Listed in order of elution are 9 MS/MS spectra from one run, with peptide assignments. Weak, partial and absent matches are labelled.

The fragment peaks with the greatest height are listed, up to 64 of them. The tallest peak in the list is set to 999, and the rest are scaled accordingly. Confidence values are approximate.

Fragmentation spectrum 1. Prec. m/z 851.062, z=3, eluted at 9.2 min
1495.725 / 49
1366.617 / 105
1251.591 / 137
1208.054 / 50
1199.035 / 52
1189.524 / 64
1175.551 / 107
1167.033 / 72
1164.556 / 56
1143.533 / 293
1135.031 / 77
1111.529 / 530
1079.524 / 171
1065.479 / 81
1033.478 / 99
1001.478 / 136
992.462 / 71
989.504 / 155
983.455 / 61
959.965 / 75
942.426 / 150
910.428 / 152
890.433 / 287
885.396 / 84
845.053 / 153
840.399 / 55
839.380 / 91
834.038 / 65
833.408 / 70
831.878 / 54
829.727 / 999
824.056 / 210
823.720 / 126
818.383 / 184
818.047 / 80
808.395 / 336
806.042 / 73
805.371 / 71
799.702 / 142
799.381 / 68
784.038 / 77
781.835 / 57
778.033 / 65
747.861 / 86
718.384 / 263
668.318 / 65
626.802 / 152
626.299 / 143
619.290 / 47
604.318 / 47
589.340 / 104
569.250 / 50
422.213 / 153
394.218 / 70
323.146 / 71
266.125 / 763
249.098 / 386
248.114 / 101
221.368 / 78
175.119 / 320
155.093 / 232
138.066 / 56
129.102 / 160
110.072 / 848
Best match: HQGVM(ox)VGMGQK(fo)DSYVGDEAQSKR - 60%; alternatively HQGVM(ox)VGMGQKDS(fo)YVGDEAQSKR - 10%
These differ only in where the modification sits.
Peaks accounted for for the leading candidate: y1 at 175.12; y5 at 589.34; y6 at 718.38; y7 at 833.41; y8 at 890.43; y9 at 989.50; y17^2 at 942.43; y19^2 at 1065.48; y21^2 at 1143.53; y22^3 at 805.37; b2 at 266.13; b3 at 323.15; b4 at 422.21; b5 at 569.25; b6 at 668.32; b14^2 at 781.84; y18-NH3^2 at 983.46; y19-CH4SO^2 at 1033.48; y21-CH4SO^2 at 1111.53; y21-NH3^2 at 1135.03; y22-NH3^2 at 1199.04; b2-H2O at 248.11; b2-NH3 at 249.10; b6-CH4SO at 604.32; a4 at 394.22; p-CH4SO^3 at 829.73; p-H2O^3 at 845.05; Imm-H at 110.07

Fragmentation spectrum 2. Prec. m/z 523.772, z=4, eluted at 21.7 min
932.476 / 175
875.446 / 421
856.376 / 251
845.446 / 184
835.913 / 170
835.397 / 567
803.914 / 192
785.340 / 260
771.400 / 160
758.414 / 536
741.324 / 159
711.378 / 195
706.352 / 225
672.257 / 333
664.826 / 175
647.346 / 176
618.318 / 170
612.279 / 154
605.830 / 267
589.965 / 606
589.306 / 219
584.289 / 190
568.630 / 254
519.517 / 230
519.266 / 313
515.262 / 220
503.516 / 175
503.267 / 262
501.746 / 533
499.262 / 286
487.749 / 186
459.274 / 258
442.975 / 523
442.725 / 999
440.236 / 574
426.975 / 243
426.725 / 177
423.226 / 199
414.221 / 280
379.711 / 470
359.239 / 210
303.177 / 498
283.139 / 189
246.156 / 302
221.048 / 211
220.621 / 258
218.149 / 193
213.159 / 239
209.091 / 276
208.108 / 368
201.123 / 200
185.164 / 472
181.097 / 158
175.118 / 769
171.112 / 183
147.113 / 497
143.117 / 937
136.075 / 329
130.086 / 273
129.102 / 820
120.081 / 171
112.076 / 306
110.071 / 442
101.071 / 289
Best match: QPVPGQQM(ox)TLK(me)IEGDHGAR - 65%; alternatively QPVP(ox)GQQMTLK(me)IEGDHGAR - 15%
These differ only in where the modification sits.
Peaks accounted for for the leading candidate: y1 at 175.12; y2 at 246.16; y3 at 303.18; y4 at 440.24; y4^2 at 220.62; y6 at 612.28; y7 at 741.32; y11^2 at 605.83; y15^2 at 835.91; y16^3 at 589.97; y16^4 at 442.73; y15-CH4SO^2 at 803.91; y16-H2O^2 at 875.45; b2-H2O at 208.11; b2-NH3 at 209.09; b6-H2O at 589.31; a1 at 101.07; p-H2O^4 at 519.27; p-NH3^4 at 519.52; internal PGQ at 283.14; Imm-H at 110.07; y16^4 iso1 at 442.98

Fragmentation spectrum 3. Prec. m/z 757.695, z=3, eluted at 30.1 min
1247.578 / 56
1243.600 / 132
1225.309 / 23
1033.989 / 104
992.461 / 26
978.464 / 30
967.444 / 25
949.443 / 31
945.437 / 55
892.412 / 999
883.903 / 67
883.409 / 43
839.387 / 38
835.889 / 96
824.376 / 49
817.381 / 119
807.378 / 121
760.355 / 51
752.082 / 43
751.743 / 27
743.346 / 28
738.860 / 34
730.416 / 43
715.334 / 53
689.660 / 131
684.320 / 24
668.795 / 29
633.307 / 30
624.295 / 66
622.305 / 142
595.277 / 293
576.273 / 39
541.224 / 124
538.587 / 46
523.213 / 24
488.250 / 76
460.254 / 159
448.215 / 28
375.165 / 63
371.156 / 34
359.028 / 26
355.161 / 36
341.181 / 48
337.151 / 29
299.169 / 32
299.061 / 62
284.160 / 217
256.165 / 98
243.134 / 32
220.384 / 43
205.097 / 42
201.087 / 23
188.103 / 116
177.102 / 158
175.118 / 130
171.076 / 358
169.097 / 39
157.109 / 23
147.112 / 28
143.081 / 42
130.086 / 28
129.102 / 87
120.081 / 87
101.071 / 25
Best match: GFP(ox)GLP(ox)GPSGEP(ox)GKQGPSGASGER - 75%
Peaks accounted for: y1 at 175.12; y4 at 448.22; y6 at 576.27; y8 at 760.36; y9 at 817.38; y10 at 945.44; y13 at 1243.60; y13^2 at 622.31; y15^2 at 715.33; y17^2 at 807.38; y18^2 at 835.89; y19^2 at 892.41; y22^2 at 1033.99; y22^3 at 689.66; b2 at 205.10; b4 at 375.17; b5 at 488.25; y1-H2O at 157.11; y19-H2O^2 at 883.41; y19-NH3^2 at 883.90; a2 at 177.10; a5 at 460.25; internal P(ox)G-CO at 143.08; internal P(ox)G at 171.08; internal P(ox)GL at 284.16; internal P(ox)GK at 299.17; internal GLP(ox)G at 341.18; internal P(ox)GPS at 355.16; internal PSGE at 371.16; internal P(ox)GPSGE at 541.22; Imm-Q at 101.07; Imm-F at 120.08

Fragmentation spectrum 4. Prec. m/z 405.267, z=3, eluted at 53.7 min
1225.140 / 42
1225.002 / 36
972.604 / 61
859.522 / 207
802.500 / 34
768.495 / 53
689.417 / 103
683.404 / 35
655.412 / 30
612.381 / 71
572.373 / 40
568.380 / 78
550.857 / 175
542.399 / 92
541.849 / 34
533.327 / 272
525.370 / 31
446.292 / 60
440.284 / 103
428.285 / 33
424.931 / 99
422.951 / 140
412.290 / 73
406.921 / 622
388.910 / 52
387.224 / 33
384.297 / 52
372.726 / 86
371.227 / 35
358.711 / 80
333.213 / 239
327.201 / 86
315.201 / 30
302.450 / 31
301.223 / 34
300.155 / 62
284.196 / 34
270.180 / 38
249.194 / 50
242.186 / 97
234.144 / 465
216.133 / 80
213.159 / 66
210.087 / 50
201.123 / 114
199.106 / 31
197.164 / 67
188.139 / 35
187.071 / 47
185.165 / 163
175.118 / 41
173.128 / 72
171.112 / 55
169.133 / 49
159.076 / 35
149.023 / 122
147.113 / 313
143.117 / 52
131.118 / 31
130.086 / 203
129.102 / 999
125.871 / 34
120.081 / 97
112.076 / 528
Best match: IKLGLK(fo)SLVSK - 65%; alternatively IKLGIK(fo)SLVSK - 25%
Leucine and isoleucine cannot be told apart here.
Peaks accounted for for the leading candidate: y1 at 147.11; y2 at 234.14; y3 at 333.21; y4 at 446.29; y5 at 533.33; y6 at 689.42; y7 at 802.50; y8 at 859.52; y9 at 972.60; y10^2 at 550.86; b2 at 242.19; b4 at 412.29; b5 at 525.37; b7 at 768.50; y1-H2O at 129.10; y1-NH3 at 130.09; y2-H2O at 216.13; y3-H2O at 315.20; y4-H2O at 428.29; y10-H2O^2 at 541.85; b3-H2O^2 at 169.13; a4 at 384.30; internal LGL at 284.20; internal GLK(fo) at 327.20; internal SLVS at 387.22; internal LGLK(fo) at 440.28

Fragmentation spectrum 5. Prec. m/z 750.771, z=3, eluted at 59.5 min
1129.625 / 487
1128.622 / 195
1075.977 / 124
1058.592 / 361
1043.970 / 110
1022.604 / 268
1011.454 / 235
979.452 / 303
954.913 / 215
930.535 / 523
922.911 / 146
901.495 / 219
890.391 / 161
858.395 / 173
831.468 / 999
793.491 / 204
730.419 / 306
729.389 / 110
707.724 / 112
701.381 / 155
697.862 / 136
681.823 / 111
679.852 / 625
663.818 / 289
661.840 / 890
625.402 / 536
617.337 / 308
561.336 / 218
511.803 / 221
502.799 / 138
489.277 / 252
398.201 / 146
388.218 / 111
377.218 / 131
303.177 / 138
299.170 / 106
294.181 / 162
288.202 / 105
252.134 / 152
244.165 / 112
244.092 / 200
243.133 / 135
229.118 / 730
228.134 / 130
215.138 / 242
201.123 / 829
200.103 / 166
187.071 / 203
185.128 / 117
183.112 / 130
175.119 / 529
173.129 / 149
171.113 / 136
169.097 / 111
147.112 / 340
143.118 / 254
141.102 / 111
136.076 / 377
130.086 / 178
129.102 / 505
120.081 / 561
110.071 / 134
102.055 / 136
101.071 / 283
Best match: LK(me)AGVAAPATQVAQVTLQSVQR - 80%
Peaks accounted for: y1 at 175.12; y2 at 303.18; y4 at 489.28; y5 at 617.34; y6 at 730.42; y7 at 831.47; y8 at 930.54; y9 at 1058.59; y10 at 1129.63; b7 at 625.40; b9 at 793.49; b11 at 1022.60; b11^2 at 511.80; b12^2 at 561.34; b11-H2O^2 at 502.80; internal AGV at 228.13; internal QVA at 299.17; internal PATQ at 398.20; Imm-Q at 101.07

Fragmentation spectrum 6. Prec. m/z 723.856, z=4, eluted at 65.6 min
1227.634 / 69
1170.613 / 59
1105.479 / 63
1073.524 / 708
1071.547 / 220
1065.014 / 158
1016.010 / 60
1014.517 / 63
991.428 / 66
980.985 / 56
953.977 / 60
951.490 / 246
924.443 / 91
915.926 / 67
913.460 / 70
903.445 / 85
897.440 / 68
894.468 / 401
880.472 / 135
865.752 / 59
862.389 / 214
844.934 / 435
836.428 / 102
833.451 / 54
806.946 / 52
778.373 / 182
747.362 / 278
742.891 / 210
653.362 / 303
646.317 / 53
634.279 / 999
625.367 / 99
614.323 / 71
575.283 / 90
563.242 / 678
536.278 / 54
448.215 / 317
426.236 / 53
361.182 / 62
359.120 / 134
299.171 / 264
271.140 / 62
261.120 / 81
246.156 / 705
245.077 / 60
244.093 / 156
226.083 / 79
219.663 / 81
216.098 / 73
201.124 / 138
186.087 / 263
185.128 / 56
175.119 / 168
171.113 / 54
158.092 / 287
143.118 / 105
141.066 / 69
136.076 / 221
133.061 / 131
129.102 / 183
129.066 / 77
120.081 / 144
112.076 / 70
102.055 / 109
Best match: NALLSLAK(me)GDRSEDFGVNEDLADSDAR - 50%; alternatively NALLSLAKGDRSE(me)DFGVNEDLADSDAR - 10%; alternatively NALLSLAKGDRSED(me)FGVNEDLADSDAR - 10%; alternatively NALLSLAKGD(me)RSEDFGVNEDLADSDAR - 10%
These differ only in where the modification sits.
Peaks accounted for for the leading candidate: y1 at 175.12; y2 at 246.16; y3 at 361.18; y4 at 448.22; y5 at 563.24; y6 at 634.28; y7 at 747.36; y8 at 862.39; y9 at 991.43; y10 at 1105.48; b2 at 186.09; b3 at 299.17; b14^2 at 742.89; b16^2 at 844.93; b17^2 at 894.47; b18^2 at 951.49; b19^2 at 1016.01; b20^2 at 1073.52; y4-NH3^2 at 216.10; b16-NH3^2 at 836.43; b20-NH3^2 at 1065.01; a2 at 158.09; internal AL at 185.13; internal LS at 201.12; internal NE-H2O at 226.08; internal NE at 244.09; internal ED at 245.08; internal GVN at 271.14; internal NED at 359.12; Imm-E at 102.06; Imm-F at 120.08

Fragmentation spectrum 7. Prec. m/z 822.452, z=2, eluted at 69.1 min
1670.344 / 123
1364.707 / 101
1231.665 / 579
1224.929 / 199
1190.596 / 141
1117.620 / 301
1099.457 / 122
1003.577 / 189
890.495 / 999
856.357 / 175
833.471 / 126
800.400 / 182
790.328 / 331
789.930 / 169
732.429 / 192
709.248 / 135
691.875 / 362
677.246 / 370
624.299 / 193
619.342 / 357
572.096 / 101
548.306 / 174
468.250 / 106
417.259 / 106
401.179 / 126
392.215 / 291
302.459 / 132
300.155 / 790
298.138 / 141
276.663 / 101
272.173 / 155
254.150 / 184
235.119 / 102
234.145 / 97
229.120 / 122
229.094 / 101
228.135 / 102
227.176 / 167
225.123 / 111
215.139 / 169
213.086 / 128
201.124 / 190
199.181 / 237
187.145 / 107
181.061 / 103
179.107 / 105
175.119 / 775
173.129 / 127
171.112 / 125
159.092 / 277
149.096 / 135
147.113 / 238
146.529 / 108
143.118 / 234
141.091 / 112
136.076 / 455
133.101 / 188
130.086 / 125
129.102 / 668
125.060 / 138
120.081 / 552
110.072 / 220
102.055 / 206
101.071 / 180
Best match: ADLINNLGTIAK(fo)SGTK - 90%
PTMs: formylation on K12
Backbone bonds with an ion: 11 of 15
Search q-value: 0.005
Order not shown by the fragments: A1-L3, S13-T15
Peaks accounted for: y1 at 147.11; y4 at 392.22; y5 at 548.31; y6 at 619.34; y7 at 732.43; y8 at 833.47; y9 at 890.50; y10 at 1003.58; y11 at 1117.62; y12 at 1231.67; b3 at 300.16; y1-H2O at 129.10; y1-NH3 at 130.09; b6-NH3 at 624.30

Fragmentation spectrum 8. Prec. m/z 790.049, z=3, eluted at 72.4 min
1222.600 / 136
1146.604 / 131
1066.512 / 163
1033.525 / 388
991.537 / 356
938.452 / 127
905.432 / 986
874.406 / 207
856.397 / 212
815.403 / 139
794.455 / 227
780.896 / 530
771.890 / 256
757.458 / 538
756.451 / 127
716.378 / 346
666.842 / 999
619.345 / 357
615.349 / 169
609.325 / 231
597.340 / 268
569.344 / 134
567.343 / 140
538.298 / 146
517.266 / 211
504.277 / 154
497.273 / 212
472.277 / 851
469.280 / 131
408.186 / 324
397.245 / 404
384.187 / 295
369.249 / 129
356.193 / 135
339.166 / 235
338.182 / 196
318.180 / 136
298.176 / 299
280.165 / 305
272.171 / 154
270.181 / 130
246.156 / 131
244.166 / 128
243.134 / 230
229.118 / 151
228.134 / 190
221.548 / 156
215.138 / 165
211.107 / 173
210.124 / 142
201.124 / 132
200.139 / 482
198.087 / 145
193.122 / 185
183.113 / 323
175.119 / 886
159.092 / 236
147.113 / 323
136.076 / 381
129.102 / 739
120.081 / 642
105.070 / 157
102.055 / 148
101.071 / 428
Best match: M(ox)GANNLERMGLERMGANSLER picked at isotope +3 - 45%; alternatively MGANNLERM(ox)GLERMGANSLER picked at isotope +3 - 20%
These differ only in where the modification sits.
Peaks accounted for for the leading candidate: y1 at 175.12; y4 at 504.28; y9 at 1033.53; y9^2 at 517.27; y12^2 at 666.84; b16^2 at 874.41; Imm-E at 102.06

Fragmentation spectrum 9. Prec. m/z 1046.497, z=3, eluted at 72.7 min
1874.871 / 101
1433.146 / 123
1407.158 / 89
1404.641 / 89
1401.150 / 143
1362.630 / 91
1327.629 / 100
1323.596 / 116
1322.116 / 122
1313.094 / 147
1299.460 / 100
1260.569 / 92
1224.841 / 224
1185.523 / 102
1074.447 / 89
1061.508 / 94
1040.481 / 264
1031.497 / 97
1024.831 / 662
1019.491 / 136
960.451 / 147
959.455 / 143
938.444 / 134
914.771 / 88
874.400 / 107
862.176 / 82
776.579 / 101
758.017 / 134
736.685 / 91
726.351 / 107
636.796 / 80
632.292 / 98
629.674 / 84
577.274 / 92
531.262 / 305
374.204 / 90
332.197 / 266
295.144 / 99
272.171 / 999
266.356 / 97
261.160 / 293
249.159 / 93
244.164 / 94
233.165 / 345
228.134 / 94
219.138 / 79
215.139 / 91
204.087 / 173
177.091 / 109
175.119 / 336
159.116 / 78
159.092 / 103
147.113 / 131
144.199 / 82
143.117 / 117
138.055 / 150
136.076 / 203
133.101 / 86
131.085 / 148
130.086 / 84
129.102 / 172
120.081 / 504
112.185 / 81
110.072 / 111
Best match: FIAVGYVDDTQFVRFDSDAASQRM(ox)EPR picked at isotope +1 - 50%; alternatively FIAVGYVDDTQ(deam)FVRFDSDAASQRM(ox)EPR - 10%
Deamidation and a 13C precursor both add about 1 Da.
Peaks accounted for for the leading candidate: y1 at 175.12; y2 at 272.17; y9 at 1061.51; y9^2 at 531.26; y11^2 at 632.29; b2 at 261.16; b3 at 332.20; b25^2 at 1433.15; y17-H2O^2 at 1019.49; y20-NH3^2 at 1185.52; a2 at 233.17; p-CH4SO^3 at 1024.83; p-NH3^3 at 1040.48; internal AVG at 228.13; Imm-F at 120.08; Imm-Y at 136.08

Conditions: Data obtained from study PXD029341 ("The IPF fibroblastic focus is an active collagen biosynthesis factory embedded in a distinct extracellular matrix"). Sample species: Homo sapiens. Laser capture microdissection coupled proteomics of lung tissue regions from idiopathic pulmonary fibrosis (IPF) specimens: fibroblastic focus, mature scar and adjacent alveoli, compared with alveoli from non-fibrotic controls. The study asks how protein composition differs between these spatial regions. Sample conditions: material: lung tissue, laser capture microdissected; clinical group: non-fibrotic control. The proteins underwent trypsin digestion. Fragmentation: HCD; instrument: Q Exactive HF.